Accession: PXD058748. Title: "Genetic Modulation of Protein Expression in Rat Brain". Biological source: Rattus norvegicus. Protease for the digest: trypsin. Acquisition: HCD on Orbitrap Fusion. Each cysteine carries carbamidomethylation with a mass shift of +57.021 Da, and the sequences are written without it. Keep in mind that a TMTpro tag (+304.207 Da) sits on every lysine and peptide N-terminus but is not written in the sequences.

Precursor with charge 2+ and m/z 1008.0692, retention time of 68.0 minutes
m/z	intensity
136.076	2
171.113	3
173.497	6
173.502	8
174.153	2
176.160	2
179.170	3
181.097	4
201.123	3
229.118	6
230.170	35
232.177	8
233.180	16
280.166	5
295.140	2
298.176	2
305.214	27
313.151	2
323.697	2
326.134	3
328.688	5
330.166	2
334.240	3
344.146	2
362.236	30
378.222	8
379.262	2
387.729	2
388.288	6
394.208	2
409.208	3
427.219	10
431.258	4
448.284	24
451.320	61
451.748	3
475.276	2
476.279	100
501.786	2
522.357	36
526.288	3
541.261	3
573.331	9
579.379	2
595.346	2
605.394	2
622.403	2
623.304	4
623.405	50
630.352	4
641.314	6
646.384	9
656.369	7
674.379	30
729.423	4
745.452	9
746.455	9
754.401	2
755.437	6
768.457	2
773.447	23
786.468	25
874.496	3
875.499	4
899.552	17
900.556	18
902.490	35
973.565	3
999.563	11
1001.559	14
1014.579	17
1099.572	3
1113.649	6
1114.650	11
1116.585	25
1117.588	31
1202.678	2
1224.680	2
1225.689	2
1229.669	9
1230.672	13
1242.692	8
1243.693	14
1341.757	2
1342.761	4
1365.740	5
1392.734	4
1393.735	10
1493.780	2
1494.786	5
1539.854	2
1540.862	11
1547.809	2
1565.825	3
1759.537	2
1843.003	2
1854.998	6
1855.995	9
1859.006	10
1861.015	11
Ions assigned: 451.320 y1 +K, 522.357 y2 +A, 623.405 y3 +T, 786.468 y4 +Y, 899.552 y5 +L, 1014.579 y6 +D, 1113.649 y7 +V, 1242.692 y8 +E, 1341.757 y9 +V, 1539.854 y11 +PT, 362.236 b1 +G, 476.279 b2 +N, 573.331 b3 +P, 674.379 b4 +T, 773.447 b5 +V, 902.490 b6 +E, 1001.559 b7 +V, 1116.585 b8 +D, 1229.669 b9 +L, 1392.734 b10 +Y, 1493.780 b11 +T, 605.394 y3-H2O, 768.457 y4-H2O, 1224.680 y8-H2O, 656.369 b4-H2O, 755.437 b5-H2O, 334.240 a1, 448.284 a2, 646.384 a4, 745.452 a5, 874.496 a6, 973.565 a7, 999.563 p-NH3²⁺, 201.123 int(TV), 229.118 int(VE), 280.166 int(PTV-H2O), 295.140 int(NPT-H2O), 298.176 int(PTV), 313.151 int(NPT), 326.134 int(EVD-H2O), 330.166 int(TVE), 344.146 int(EVD), 427.219 int(PTVE), 526.288 int(PTVEV), 641.314 int(PTVEVD), 136.076 Y immonium, 305.214 whole tag, 900.556 y5+i, 1117.588 b8+i, 1225.689 y8-H2O+i, 1230.672 b9+i
Leading candidate: GNPTVEVDLYTAK
P(correct): 99%
Modified residues: only the fixed ones
Mass error: +0.3 ppm
Share of listed intensity explained: 73%
Neutral mass: 2014.124 Da
Order not fixed by the main ion series: none